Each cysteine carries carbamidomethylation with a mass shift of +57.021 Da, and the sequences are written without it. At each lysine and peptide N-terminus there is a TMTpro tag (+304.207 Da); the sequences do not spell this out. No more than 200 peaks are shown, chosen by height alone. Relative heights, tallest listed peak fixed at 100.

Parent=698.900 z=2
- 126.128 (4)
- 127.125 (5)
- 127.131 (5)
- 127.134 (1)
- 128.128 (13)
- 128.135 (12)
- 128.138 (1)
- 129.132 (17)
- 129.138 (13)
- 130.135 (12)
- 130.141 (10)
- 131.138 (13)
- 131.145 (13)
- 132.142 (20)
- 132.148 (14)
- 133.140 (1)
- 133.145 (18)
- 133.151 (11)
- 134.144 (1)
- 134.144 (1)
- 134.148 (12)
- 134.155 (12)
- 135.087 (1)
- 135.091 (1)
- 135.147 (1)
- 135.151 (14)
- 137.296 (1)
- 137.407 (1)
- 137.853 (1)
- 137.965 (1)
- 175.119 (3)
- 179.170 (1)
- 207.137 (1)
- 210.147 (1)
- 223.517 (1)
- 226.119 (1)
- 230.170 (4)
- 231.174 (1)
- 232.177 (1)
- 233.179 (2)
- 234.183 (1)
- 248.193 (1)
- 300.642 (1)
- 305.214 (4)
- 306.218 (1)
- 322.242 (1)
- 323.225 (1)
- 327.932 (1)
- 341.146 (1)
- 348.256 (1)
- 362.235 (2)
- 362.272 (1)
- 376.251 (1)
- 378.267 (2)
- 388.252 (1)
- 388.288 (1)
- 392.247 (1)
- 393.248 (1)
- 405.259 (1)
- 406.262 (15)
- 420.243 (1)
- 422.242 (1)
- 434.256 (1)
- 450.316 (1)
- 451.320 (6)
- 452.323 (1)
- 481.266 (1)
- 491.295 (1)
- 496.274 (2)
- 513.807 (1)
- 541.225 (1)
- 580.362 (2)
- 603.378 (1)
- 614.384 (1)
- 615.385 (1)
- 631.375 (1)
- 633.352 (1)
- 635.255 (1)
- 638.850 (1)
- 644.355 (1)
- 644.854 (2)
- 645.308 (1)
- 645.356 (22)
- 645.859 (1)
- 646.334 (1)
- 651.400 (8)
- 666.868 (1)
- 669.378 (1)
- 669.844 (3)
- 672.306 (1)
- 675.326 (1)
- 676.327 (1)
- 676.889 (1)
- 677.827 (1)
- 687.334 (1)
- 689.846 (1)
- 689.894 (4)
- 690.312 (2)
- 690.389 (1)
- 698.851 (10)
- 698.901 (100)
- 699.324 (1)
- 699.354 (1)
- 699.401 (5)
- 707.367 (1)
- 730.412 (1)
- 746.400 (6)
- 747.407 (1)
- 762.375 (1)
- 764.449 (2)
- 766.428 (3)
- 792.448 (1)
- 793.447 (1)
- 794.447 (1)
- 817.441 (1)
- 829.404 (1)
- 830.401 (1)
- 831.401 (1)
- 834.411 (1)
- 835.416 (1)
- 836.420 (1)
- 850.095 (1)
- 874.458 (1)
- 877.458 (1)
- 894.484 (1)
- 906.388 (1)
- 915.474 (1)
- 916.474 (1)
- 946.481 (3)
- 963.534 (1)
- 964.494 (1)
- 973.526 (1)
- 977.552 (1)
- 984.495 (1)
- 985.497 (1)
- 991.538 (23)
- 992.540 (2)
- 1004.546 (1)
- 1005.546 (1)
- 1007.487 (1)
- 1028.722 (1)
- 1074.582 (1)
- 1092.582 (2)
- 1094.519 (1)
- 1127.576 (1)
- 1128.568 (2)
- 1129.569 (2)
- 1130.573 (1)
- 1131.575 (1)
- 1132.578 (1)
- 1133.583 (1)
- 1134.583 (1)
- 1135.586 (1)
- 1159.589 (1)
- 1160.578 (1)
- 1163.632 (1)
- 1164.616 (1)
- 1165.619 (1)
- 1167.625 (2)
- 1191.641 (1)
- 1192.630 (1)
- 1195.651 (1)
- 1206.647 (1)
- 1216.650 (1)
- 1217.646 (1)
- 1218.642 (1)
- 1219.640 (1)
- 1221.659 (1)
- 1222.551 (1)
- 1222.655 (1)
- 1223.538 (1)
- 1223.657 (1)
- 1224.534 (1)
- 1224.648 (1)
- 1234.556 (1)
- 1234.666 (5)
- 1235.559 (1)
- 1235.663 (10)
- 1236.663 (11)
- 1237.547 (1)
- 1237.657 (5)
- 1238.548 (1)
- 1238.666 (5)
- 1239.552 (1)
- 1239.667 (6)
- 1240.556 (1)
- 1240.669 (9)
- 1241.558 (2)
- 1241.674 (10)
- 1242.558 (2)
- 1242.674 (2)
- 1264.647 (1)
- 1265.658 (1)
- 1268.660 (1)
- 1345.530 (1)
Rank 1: TPQDAEK
Match probability: 0.99
Matched intensity: 68% | Bond coverage: 6 of 6 | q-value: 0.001 | Precursor neutral mass: 1395.785 Da
Explained peaks:
y1	451.32
y2	580.36
y3	651.40
y4	766.43
y5	894.48
y6	991.54
y6++	496.27
b1	406.26
b3	631.38
b4	746.40
b5	817.44
b6	946.48
y5-NH3	877.46
y6-H2O	973.53
a1	378.27
a3	603.38
prec-H2O++	689.89
prec++	698.90
internal PQD	341.15
internal PQDAE	541.23
cleaved tag	305.21
reporter ion	126.13
reporter ion	127.13
reporter ion	127.13
reporter ion	127.13
reporter ion	128.13
reporter ion	128.14
reporter ion	128.14
reporter ion	129.13
reporter ion	129.14
reporter ion	130.14
reporter ion	130.14
reporter ion	131.14
reporter ion	131.15
reporter ion	132.14
reporter ion	132.15
reporter ion	133.14
reporter ion	133.15
reporter ion	133.15
reporter ion	134.14
reporter ion	134.14
reporter ion	134.15
reporter ion	134.16
reporter ion	135.15
reporter ion	135.15
cleaved tag isotope	306.22
y1 isotope	452.32
prec++ isotope	699.40
b4 isotope	747.41
y6 isotope	992.54

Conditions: Sample: Mus musculus. The sample: extract: streptavidin-enriched biotinylated proteins; fraction: fraction 3. Proteolytic enzyme: trypsin. Acquired with HCD fragmentation.